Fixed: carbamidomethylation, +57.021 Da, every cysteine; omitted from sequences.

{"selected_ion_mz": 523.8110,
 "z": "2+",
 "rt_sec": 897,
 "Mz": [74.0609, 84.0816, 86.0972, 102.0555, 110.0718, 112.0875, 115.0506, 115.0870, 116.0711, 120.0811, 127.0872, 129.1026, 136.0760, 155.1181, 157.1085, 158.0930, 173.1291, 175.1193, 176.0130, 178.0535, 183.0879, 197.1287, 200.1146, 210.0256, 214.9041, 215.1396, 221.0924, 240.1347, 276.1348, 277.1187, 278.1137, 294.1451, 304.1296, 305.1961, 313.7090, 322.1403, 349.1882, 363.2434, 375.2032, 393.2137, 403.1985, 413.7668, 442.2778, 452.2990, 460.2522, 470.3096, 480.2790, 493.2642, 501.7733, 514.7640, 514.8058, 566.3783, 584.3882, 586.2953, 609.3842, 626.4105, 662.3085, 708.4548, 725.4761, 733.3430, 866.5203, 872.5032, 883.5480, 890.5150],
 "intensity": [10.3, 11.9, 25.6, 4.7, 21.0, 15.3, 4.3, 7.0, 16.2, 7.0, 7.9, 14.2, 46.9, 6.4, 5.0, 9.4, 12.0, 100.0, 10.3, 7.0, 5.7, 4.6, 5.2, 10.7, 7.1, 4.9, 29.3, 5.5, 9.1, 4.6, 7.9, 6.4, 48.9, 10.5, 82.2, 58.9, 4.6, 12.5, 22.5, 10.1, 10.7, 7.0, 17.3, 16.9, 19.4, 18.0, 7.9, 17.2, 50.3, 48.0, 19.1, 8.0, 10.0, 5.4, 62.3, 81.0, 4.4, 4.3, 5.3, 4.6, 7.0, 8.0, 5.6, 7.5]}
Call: YGTVPVVRR (99%)
PTMs: none
Molecular formula: C47H79N15O12
Share of listed intensity explained: 60%
Backbone bonds with an ion: 5 of 8
From protein: Glycogen synthase (glgA, A0A0S4KVH0)
Protein positions: 402-410
Marked peaks: 74.0609 = imm. T; 112.0875 = imm. R-NH3; 136.0760 = imm. Y; 157.1085 = y1-H2O; 158.0930 = y1-NH3; 175.1193 = y1; 197.1287 = internal VP; 221.0924 = b2; 294.1451 = a3; 304.1296 = b3-H2O; 305.1961 = y5-NH3(2+); 313.7090 = y5(2+); 322.1403 = b3; 363.2434 = y6(2+); 403.1985 = b4-H2O; 413.7668 = y7(2+); 442.2778 = y8(2+); 452.2990 = internal PVVR; 514.8058 = prec-H2O(2+); 609.3842 = y5-NH3; 626.4105 = y5; 708.4548 = y6-NH3; 725.4761 = y6; 866.5203 = y8-NH3; 872.5032 = b8; 883.5480 = y8

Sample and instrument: The sample under study is from Candidatus Nitrospira inopinata. Proteins were cut into peptides with trypsin. Mass spectrometer: Q Exactive HF. Fragmentation method: HCD.